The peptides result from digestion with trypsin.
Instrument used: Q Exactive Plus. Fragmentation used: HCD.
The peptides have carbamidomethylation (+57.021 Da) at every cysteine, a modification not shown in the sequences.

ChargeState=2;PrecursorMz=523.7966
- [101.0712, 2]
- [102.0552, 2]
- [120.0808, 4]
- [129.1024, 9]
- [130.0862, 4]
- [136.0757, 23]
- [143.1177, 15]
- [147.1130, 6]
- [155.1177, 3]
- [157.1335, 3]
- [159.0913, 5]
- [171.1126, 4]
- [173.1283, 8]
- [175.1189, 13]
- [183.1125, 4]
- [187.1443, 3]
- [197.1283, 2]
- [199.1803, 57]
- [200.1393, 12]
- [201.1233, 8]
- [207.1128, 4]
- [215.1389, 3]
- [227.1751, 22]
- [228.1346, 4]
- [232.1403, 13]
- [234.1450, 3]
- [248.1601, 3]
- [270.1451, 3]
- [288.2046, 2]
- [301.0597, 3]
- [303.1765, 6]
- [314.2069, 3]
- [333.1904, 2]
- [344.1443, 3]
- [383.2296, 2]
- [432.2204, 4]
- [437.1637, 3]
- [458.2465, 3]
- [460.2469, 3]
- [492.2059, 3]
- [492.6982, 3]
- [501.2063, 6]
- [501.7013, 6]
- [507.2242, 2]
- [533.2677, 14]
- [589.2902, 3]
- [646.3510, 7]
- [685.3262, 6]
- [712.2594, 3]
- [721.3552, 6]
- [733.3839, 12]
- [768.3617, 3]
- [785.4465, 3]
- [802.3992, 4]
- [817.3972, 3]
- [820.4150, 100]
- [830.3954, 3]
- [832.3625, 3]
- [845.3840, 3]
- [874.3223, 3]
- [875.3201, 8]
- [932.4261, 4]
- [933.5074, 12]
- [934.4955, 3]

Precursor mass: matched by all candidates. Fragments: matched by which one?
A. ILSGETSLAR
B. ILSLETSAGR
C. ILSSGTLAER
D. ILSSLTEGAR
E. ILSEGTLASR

Chosen: D (ILSSLTEGAR). Matched fragment ions of the b and y series: 6 for A, 8 for B, 7 for C, 10 for D and 8 for E.

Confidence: 99%
Interpreted peaks: 102.06 imm(E); 173.13 internal-LS-CO; 175.12 y1; 183.11 internal-LS-H2O; 187.14 internal-LT-CO; 197.13 internal-LT-H2O; 199.18 a2; 201.12 internal-LS; 215.14 internal-LT; 227.18 b2; 303.18 y3; 314.21 b3; 383.23 b4-H2O; 432.22 y4; 458.25 y9-H2O++; 533.27 y5; 646.35 y6; 733.38 y7; 802.40 y8-H2O; 820.42 y8; 933.51 y9